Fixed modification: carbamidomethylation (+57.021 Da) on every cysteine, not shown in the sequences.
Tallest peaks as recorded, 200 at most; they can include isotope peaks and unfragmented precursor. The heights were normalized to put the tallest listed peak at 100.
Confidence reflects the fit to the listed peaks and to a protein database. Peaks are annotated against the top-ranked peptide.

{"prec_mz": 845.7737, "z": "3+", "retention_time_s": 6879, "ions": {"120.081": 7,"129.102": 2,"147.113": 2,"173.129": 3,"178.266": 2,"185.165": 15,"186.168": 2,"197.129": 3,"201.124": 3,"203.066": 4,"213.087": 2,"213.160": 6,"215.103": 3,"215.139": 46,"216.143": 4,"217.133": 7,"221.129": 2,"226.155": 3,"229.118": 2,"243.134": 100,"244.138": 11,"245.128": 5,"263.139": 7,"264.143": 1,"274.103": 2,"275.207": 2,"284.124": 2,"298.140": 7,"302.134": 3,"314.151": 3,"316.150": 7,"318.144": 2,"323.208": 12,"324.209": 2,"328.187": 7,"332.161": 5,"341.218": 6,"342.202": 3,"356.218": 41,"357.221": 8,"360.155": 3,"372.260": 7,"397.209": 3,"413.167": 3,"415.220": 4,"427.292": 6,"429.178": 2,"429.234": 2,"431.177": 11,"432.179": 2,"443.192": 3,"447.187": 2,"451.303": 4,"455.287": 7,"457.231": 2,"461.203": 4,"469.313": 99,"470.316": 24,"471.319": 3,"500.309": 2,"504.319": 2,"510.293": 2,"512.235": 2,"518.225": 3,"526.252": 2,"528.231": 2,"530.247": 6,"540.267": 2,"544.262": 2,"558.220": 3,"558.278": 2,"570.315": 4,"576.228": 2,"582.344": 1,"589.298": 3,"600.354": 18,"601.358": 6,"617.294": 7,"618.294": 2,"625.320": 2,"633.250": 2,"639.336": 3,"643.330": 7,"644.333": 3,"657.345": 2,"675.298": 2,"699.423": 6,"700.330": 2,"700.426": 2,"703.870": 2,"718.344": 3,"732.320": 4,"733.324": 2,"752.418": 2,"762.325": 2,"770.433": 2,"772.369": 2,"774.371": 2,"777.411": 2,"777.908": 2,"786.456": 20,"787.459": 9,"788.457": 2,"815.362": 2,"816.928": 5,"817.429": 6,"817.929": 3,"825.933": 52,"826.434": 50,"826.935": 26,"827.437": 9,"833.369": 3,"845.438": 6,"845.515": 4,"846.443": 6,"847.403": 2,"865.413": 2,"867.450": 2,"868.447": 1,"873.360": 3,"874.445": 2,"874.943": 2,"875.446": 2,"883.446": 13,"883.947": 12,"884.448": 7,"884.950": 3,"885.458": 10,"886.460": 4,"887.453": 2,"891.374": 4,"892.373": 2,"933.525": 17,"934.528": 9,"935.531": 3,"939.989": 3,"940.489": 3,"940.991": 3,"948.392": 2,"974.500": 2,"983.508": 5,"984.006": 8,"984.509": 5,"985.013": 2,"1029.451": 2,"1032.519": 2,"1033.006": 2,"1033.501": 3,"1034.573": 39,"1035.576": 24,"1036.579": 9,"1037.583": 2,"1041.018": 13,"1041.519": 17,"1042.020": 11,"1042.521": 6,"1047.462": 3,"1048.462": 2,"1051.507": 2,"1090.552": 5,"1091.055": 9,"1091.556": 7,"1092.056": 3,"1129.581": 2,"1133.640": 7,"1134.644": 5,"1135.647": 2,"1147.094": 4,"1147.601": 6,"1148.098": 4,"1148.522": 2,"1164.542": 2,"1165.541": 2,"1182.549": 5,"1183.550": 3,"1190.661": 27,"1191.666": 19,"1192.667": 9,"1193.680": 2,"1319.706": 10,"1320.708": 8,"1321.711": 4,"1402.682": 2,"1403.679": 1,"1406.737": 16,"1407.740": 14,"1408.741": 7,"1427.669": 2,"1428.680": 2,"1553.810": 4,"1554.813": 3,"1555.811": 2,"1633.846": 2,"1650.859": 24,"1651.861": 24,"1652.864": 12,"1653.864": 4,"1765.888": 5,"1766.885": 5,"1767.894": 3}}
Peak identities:
immonium F	120.081
y1-H2O	129.102
y1	147.113
int SL-CO	173.129
int LV-CO	185.165
int LV-CO 13C	186.168
int SL	201.124
int DS	203.066
int DP	213.087
int LV	213.160
int VD	215.103
a2	215.139
a2 13C	216.143
int PF-CO	217.133
int PK	226.155
int LD	229.118
b2	243.134
b2 13C	244.138
int PF	245.128
int SEG	274.103
y2	275.207
int VDS-H2O	284.124
int DSL-H2O	298.140
int VDS	302.134
int PFS-H2O	314.151
int DSL	316.150
int PPK	323.208
int PPK 13C	324.209
int LVD	328.187
int PFS	332.161
int ELV	342.202
b3	356.218
b3 13C	357.221
int DPF	360.155
y3	372.260
int LVDS	415.220
a4	427.292
int DSLD	431.177
int DSLD 13C	432.179
int DPFS	447.187
y4-H2O	451.303
b4	455.287
int ELVD	457.231
int PFSE	461.203
y4	469.313
y4 13C	470.316
y4 13C2	471.319
int PFSEG	518.225
b5	570.315
y5	600.354
y5 13C	601.358
int PFSEGV	617.294
int PFSEGV 13C	618.294
b6-H2O	639.336
b6	657.345
y6	699.423
y6 13C	700.426
y13 2+	703.870
b7-H2O	752.418
b7	770.433
y14 2+	777.411
y14 2+ 13C	777.908
y7	786.456
y7 13C	787.459
y7 13C2	788.457
y15-H2O 2+	816.928
y15-H2O 2+ 13C	817.429
y15-H2O 2+ 13C2	817.929
y15 2+	825.933
y15 2+ 13C	826.434
y15 2+ 13C2	826.935
y15 2+ 13C3	827.437
b8-H2O	867.450
b8-H2O 13C	868.447
y16-H2O 2+	874.445
y16-H2O 2+ 13C	874.943
y16-H2O 2+ 13C2	875.446
y16 2+	883.446
y16 2+ 13C	883.947
y16 2+ 13C2	884.448
y16 2+ 13C3	884.950
b8	885.458
b8 13C	886.460
y8	933.525
y8 13C	934.528
y8 13C2	935.531
y17 2+	939.989
y17 2+ 13C	940.489
y17 2+ 13C2	940.991
y18-H2O 2+	974.500
y18 2+	983.508
y18 2+ 13C	984.006
y18 2+ 13C2	984.509
y18 2+ 13C3	985.013
y9	1034.573
y9 13C	1035.576
y9 13C2	1036.579
y9 13C3	1037.583
y19 2+	1041.018
y19 2+ 13C	1041.519
y19 2+ 13C2	1042.020
y19 2+ 13C3	1042.521
y20 2+	1090.552
y20 2+ 13C	1091.055
y20 2+ 13C2	1091.556
y20 2+ 13C3	1092.056
b10	1129.581
y10	1133.640
y10 13C	1134.644
y10 13C2	1135.647
y21 2+	1147.094
y21 2+ 13C	1147.601
y21 2+ 13C2	1148.098
y11	1190.661
y11 13C	1191.666
y11 13C2	1192.667
y11 13C3	1193.680
y12	1319.706
y12 13C	1320.708
y12 13C2	1321.711
b13	1402.682
b13 13C	1403.679
y13	1406.737
y13 13C	1407.740
y13 13C2	1408.741
y14	1553.810
y14 13C	1554.813
y14 13C2	1555.811
y15-NH3	1633.846
y15	1650.859
y15 13C	1651.861
y15 13C2	1652.864
y15 13C3	1653.864
y16	1765.888
y16 13C	1766.885
y16 13C2	1767.894
Proposed peptide: LELVDSLDPFSEGVTFSVMPPKK (99%)
Theoretical neutral mass: 2534.2978 Da | Precursor mass error: +0.6 ppm | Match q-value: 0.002 | Protein: Structural maintenance of chromosomes protein 4 (SMC4, Q12267) | Residues: 1293-1315 | Species: Saccharomyces cerevisiae | Measured neutral mass: 2534.299 Da | Specificity: one end was not made by the enzyme

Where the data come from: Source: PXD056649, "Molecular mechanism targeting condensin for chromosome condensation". This one is from Saccharomyces cerevisiae. Enzyme used for proteolysis: trypsin. Note that the instrument was Orbitrap Fusion Lumos.